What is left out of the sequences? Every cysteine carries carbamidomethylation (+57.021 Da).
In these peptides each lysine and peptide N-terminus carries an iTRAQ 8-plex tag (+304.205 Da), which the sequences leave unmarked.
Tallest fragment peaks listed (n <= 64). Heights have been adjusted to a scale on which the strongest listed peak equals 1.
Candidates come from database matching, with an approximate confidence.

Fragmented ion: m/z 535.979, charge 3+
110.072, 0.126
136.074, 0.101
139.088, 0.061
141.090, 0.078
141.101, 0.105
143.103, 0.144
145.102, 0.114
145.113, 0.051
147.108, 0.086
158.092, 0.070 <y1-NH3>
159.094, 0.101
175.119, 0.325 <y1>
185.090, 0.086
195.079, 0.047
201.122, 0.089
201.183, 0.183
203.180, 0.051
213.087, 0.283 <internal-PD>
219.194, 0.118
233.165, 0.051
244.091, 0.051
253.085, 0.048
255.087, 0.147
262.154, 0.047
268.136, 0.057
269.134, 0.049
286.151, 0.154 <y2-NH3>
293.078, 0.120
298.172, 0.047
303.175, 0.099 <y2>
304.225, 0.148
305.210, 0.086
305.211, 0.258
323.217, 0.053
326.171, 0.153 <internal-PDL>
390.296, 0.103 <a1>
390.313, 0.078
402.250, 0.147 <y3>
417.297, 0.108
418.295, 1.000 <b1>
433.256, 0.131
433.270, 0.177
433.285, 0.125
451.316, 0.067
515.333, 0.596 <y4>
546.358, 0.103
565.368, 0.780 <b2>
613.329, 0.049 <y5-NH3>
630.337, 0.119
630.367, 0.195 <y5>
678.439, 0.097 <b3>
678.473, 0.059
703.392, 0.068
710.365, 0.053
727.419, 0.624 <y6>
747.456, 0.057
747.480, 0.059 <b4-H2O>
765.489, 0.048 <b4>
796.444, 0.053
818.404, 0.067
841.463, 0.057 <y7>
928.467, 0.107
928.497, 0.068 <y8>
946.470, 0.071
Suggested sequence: LFISNPDLVQR
Match confidence: almost certain
Elemental formula: C66[13C]7H120N19[15N]O20; Calculated monoisotopic mass: 1604.9193 Da; Explained intensity: 54%; Bonds covered: 10 of 10; Precursor neutral mass: 1604.915 Da; Order not shown by the fragments: none

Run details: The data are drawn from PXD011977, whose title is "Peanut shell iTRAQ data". Sampled organism(s): Arachis hypogaea. Sample details: run type: fraction series; material: shell; extract: high-pH reversed-phase peptide fraction; itraq channels: mixed treatment conditions. Digestion: trypsin. Tandem mass spectra were obtained on TripleTOF 5600.